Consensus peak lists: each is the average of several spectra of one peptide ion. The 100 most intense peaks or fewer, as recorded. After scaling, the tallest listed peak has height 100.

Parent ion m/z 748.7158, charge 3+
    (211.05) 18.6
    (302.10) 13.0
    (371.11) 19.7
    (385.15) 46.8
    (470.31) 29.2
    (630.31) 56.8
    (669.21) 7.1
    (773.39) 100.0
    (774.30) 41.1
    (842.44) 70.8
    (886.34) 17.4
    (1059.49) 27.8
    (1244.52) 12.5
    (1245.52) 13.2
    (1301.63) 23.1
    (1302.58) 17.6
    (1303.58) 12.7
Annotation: y6 = 773.39 | y10 = 1244.52 | b4 = 385.15 | b8 = 886.34 | b11 = 1301.63 | a5 = 470.31 | y6 iso1 = 774.30 | b11 iso1 = 1302.58
Shortlist: {"LAAEILM[+15.9949]QNWDVALEELNR": "85%"}
Mods: oxidation on M7
Cleavages seen: 5 of 18
Order not shown by the fragments: L1-E4, I5-Q8, W10-D11, V12-A13, L14-R19

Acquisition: Derived from Zea mays. Fragmentation by HCD. MS2 resolution: low (0.5 m/z tolerance).